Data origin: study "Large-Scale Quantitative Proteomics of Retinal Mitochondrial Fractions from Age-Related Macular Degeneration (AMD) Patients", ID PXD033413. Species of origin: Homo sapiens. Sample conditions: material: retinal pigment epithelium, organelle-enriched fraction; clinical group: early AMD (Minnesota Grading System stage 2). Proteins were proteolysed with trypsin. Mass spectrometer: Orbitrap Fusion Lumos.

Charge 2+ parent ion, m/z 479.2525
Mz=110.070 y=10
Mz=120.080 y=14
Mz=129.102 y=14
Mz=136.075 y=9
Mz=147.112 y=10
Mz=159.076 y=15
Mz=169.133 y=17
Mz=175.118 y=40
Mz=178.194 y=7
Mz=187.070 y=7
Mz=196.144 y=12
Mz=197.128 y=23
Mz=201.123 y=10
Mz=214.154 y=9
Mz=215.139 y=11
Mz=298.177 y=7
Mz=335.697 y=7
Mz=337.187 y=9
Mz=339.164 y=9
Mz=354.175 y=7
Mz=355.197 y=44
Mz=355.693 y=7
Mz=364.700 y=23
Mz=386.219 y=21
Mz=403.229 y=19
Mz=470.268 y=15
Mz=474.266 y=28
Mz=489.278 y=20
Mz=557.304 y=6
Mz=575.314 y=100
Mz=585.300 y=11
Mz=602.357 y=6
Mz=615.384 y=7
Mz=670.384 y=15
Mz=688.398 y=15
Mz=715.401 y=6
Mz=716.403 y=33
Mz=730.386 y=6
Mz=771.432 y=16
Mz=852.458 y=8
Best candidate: DAT(-18.01)LTALDR
Probability: 85%
Other possibilities: none
Modifications: dehydration on T3
Molecular formula: C40H68N12O15
Monoisotopic mass: 956.4927 Da
Precursor error: -2.4 ppm
Intensity explained: 53%
Taxon: Homo sapiens
Order not shown by the fragments: D1-A2, L7-D8
Fragment matches: 175.118 [y1], 403.229 [y3], 474.266 [y4], 575.314 [y5], 688.398 [y6], 771.432 [y7], 386.219 [y7^2+], 187.070 [b2], 557.304 [y5-18], 670.384 [y6-18], 335.697 [y6-18^2+], 159.076 [a2], 169.133 [internal-T(-18.01)L-28], 197.128 [internal-T(-18.01)L], 215.139 [internal-LT], 298.177 [internal-T(-18.01)LT]